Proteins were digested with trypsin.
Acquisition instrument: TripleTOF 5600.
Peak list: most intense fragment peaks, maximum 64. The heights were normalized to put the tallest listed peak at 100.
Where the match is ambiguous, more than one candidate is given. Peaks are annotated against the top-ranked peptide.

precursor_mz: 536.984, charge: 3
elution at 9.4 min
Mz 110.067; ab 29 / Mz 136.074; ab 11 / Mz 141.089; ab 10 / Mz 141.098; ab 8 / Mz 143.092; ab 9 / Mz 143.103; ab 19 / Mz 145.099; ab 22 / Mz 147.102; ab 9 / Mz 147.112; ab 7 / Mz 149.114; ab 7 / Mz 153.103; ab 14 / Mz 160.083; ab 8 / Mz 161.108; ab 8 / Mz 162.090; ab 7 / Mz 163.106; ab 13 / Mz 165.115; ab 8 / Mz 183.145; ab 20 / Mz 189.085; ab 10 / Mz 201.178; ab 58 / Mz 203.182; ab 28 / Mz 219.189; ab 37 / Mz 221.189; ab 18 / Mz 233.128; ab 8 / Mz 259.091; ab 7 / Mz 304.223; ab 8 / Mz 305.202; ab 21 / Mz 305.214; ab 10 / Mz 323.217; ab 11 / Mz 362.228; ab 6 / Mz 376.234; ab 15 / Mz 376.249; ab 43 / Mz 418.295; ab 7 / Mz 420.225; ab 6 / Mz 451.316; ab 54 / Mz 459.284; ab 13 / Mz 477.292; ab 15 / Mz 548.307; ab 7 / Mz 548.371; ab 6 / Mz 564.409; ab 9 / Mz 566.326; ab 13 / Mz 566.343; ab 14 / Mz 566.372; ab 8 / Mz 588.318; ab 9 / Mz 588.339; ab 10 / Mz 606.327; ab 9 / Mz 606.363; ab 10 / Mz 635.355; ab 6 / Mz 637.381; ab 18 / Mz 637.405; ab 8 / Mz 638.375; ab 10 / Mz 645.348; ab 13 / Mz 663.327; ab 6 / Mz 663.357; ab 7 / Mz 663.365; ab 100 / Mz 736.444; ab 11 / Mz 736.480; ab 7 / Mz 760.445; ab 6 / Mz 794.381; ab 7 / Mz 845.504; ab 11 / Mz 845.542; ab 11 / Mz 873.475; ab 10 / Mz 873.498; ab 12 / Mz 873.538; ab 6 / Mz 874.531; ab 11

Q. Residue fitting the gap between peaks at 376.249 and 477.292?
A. The step is 101.043; threonine (T) has residue mass 101.048 and matches it.

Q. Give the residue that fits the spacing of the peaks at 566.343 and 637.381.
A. They sit 71.038 apart, and that matches alanine (A) (residue mass 71.037).

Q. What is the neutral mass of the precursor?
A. 1607.930 Da, obtained as 3 × (m/z − 1.00728).

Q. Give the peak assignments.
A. b_4 663.365, y_1 451.316, b_1 376.249, y_3 637.381, b_2 477.292, y_2 566.343, b_2-18 459.284, b_4-18 645.348, b_6 873.498, a_6 845.504, y_4 736.444, whole tag 305.214, b_3-18 588.339

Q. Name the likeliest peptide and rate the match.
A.
1. (+304.21)-ATEGPIVADK(+304.21) (confidence 0.99)

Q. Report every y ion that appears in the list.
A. y1, y2, y3 and y4.

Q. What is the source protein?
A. proteasome endopeptidase complex (Ahy_A05g023278, A0A445D336), residues 74 to 83 (shared; other genes: 1).

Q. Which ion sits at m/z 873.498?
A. m/z 873.498, ion b_6, the first 6 residues (ATEGPI), charge 1+.